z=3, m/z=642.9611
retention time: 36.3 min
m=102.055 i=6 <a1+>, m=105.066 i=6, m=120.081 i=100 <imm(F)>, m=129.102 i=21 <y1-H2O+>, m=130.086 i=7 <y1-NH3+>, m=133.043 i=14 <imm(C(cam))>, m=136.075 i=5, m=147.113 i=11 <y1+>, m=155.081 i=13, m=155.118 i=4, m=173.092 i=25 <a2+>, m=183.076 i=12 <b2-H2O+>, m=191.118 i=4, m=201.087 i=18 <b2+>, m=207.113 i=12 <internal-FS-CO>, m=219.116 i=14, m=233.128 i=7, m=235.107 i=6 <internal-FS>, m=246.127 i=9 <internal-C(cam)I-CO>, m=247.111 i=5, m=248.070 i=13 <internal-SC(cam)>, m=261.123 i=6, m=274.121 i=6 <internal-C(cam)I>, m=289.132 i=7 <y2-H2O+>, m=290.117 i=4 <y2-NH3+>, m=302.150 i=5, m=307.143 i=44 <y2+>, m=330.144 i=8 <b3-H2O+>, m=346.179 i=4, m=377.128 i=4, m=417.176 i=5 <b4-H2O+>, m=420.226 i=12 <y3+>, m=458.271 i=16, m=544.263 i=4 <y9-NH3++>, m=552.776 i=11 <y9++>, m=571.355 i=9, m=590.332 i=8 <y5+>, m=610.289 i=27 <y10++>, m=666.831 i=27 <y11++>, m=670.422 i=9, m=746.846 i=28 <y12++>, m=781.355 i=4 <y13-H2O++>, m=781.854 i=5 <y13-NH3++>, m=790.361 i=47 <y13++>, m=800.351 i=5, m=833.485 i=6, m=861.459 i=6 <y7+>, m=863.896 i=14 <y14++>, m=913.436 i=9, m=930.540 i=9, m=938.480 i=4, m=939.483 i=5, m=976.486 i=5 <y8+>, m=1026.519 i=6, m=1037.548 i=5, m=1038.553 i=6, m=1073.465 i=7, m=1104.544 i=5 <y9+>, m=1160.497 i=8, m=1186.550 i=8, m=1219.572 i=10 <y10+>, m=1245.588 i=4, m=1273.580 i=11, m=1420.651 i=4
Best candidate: EAFSC(cam)IDQN(deam)RDGIIC(cam)K [0.95]
Modified residues: carbamidomethylation on C5, deamidation on N9 and carbamidomethylation on C15 | Formula: C79H127N23O29S2 | Monoisotopic mass: 1925.8611 Da | Precursor error: +0.2 ppm | Explained intensity: 72% | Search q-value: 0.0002 | From protein: Myosin regulatory light chain 2, atrial isoform (MYL7, Q01449) | Neutral mass: 1925.861 Da | Order not fixed by the main ion series: E1-A2, R10-D11, G12-I13

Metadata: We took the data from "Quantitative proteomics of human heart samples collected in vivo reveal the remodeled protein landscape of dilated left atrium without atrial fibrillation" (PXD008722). Sample: Homo sapiens. Peptides were produced with trypsin as the protease. Acquisition: HCD on Q Exactive.